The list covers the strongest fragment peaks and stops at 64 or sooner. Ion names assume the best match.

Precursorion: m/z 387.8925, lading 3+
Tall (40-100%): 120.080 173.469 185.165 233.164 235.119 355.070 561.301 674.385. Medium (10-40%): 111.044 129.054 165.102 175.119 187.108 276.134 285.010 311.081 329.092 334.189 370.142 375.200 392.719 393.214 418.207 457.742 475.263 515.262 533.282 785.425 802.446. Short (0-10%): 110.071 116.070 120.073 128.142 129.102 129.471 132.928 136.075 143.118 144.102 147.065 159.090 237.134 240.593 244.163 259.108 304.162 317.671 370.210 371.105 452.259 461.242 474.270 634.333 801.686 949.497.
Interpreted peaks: y(1) +R at 175.119, y(2) +E at 304.162, y(3) +A at 375.200, y(4) +K[Carboxymethyl] at 561.301, y(5) +L at 674.385, y(6) +Q at 802.446, y(7)^2 +F at 475.263, y(6)-NH3 at 785.425, y(6)-H2O^2 at 392.719, y(6)-NH3^2 at 393.214, a(2) at 185.165, internal FQ at 276.134, imm F at 120.080
Suggested sequence: VIFQLK[Carboxymethyl]AER
Confidence: moderate, 75%

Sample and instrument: The biological material was derived from Sus scrofa. Sample conditions: material: vocal fold; treatment: native (not decellularized). Digestion of the proteins employed trypsin. Mass spectrometer used: Orbitrap Fusion.